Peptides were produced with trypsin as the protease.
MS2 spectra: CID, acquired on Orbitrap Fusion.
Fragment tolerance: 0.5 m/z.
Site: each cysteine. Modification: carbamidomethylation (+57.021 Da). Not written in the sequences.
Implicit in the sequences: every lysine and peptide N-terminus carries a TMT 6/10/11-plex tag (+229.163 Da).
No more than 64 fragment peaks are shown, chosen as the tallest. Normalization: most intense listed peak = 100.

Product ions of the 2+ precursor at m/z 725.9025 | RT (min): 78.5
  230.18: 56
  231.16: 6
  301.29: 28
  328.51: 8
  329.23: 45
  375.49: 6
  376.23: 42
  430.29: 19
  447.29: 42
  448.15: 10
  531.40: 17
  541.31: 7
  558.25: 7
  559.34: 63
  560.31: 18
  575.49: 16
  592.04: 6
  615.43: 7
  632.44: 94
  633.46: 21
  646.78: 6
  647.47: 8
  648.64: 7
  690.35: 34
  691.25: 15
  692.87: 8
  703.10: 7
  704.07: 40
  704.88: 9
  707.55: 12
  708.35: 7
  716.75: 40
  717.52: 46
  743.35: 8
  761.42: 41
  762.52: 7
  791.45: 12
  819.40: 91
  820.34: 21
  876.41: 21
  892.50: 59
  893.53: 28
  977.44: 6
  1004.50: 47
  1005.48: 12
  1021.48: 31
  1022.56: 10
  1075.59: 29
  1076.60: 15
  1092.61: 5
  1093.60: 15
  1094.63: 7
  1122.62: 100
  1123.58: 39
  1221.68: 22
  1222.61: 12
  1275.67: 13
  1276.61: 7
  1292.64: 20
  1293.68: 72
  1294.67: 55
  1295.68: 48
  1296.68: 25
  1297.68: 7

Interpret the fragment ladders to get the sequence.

Charge 2+ and m/z 725.9025 put the neutral mass of the precursor at 1449.790 Da.

y ladder as read from the C-terminus, with water plus a proton (19.018) as the base:
y1 376.23: +357.21 = K(+229.16)
y2 447.29: +71.06 = A
y3 575.49: +128.20 = Q
y4 632.44: +56.95 = G
y5 761.42: +128.98 = E
y6 892.50: +131.08 = M
y7 1021.48: +128.98 = E
y8 1122.62: +101.14 = T
From the last y ion to the intact peptide (MH+): 328.18 = V with the terminal +229.16

The b series is read from the N-terminus and starts from a proton (1.007):
b1 329.23: +328.22 = V with the terminal +229.16
b2 430.29: +101.06 = T
b3 559.34: +129.05 = E
b4 690.35: +131.01 = M
b5 819.40: +129.05 = E
b6 876.41: +57.01 = G
b7 1004.50: +128.09 = Q
b8 1075.59: +71.09 = A
From the final b ion to the full peptide (MH+, water subtracted): 357.20 = K(+229.16)

The spectrum is assigned to VTEMEGQAK, calculated mass 1449.790 Da.

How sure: 99%
Fragment matches:
- 1122.62: y8
- 632.44: y4
- 819.40: b5
- 559.34: b3
- 892.50: y6
- 1004.50: b7
- 329.23: b1
- 447.29: y2
- 376.23: y1
- 761.42: y5
- 716.75: parent-H2O(2+)
- 1123.58: y8 13C
- 690.35: b4
- 1021.48: y7
- 1075.59: b8
- 893.53: y6 13C
- 301.29: a1
- 876.41: b6
- 633.46: y4 13C
- 820.34: b5 13C
- 430.29: b2
- 560.31: b3 13C
- 531.40: a3
- 575.49: y3
- 691.25: b4 13C
- 1076.60: b8 13C
- 791.45: a5
- 1005.48: b7 13C
- 1022.56: y7 13C
- 448.15: y2 13C
- 743.35: y5-H2O
- 558.25: y3-NH3
- 615.43: y4-NH3
- 541.31: b3-H2O
- 762.52: y5 13C